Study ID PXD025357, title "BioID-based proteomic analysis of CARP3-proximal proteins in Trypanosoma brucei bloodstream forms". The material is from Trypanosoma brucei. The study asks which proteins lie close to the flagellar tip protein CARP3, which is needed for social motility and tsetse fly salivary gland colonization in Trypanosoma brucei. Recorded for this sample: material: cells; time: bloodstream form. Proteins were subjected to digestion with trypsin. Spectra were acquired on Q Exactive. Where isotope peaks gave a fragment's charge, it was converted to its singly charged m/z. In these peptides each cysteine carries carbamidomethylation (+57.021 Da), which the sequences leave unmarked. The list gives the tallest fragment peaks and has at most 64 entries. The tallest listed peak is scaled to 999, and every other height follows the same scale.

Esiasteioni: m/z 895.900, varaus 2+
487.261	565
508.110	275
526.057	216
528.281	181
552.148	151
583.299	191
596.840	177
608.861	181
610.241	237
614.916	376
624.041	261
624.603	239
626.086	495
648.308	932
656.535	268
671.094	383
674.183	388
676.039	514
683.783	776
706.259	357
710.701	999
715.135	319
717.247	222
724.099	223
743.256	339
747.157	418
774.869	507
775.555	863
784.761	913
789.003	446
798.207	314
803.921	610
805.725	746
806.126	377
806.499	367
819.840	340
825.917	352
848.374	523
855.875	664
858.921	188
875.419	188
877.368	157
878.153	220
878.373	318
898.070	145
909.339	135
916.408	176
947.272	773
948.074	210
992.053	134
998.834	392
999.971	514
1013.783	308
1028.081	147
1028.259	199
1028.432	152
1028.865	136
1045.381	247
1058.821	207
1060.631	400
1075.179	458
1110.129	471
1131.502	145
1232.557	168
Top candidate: TDGPTSTNTNSNNPSGAR (tentative, 60%)
Observed mass: 1789.785 Da
Peak annotations:
487.26	y5
583.30	y6-H2O
916.41	y9
1232.56	y12
1131.50	y11